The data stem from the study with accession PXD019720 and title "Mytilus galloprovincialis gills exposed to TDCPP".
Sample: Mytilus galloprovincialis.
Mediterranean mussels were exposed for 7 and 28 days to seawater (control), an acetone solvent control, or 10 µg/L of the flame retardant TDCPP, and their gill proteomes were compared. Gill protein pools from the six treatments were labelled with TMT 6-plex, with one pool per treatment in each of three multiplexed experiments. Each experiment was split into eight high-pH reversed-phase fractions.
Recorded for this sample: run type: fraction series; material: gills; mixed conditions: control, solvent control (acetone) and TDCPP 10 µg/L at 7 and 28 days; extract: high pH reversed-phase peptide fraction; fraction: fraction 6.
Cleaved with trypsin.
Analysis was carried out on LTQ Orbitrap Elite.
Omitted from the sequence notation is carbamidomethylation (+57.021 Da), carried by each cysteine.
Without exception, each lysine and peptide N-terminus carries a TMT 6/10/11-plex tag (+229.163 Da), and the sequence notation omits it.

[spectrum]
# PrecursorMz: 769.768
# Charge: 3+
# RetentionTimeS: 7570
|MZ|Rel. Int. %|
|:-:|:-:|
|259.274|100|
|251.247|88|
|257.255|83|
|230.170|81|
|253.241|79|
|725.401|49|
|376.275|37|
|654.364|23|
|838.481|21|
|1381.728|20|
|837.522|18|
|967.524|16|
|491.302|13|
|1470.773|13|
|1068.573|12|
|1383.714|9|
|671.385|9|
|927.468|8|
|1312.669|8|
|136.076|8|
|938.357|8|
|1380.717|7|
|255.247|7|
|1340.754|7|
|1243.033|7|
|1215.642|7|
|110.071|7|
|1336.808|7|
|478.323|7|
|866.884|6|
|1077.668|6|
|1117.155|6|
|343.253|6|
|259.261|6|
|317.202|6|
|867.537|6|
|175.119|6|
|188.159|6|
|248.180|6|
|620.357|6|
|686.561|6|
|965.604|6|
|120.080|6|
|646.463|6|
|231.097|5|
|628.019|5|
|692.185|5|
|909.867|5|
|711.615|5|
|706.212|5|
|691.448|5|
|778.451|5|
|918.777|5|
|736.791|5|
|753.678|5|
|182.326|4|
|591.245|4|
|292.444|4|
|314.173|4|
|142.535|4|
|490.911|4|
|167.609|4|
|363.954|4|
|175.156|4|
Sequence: SKYPGTFTEIAYDK [very strong]
Calculated monoisotopic mass: 2306.2767 Da | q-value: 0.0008 | Neutral mass: 2306.282 Da
Ions assigned:
  376.28 y1
  491.30 y2
  654.36 y3
  725.40 y4
  838.48 y5
  967.52 y6
  1068.57 y7
  1215.64 y8
  1470.77 y11
  317.20 b1
  837.52 b3
  620.36 b7^2+
  1340.75 b8
  646.46 a2
  120.08 imm. F
  136.08 imm. Y
  230.17 cleaved tag